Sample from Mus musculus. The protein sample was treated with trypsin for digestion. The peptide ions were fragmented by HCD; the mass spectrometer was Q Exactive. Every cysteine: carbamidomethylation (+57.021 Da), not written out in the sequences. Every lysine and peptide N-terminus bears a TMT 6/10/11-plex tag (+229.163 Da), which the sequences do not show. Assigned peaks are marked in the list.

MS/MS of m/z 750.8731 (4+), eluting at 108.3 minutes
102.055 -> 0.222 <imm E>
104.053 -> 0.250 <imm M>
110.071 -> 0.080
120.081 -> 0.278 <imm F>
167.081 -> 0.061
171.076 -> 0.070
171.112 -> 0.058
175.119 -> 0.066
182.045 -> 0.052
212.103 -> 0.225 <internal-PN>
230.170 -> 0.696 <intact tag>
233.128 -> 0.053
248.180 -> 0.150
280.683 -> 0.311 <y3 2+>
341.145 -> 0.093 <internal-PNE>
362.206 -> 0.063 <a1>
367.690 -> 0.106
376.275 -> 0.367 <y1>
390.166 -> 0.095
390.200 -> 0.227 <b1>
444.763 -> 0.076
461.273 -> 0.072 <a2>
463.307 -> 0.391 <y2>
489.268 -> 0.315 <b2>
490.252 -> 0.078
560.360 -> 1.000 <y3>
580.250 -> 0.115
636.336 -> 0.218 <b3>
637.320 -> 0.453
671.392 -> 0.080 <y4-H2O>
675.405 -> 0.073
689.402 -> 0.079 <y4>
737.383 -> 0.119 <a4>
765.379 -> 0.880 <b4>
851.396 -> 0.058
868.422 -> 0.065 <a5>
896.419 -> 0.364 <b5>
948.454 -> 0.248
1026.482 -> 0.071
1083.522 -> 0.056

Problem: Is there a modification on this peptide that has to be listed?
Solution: Yes, it bears oxidation on M15.

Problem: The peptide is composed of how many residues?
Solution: 19 residues.

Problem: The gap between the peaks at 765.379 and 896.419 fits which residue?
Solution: Measured gap 131.040 versus residue mass 131.040: a match to methionine (M).

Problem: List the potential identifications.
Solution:
1. CVFEMPNENDKLNDM[+15.9949]EPSK: almost certain, 98%

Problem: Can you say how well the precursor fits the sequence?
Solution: Calculated m/z: 750.8735; error: -0.5 ppm.

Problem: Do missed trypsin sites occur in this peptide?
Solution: 1, after K11.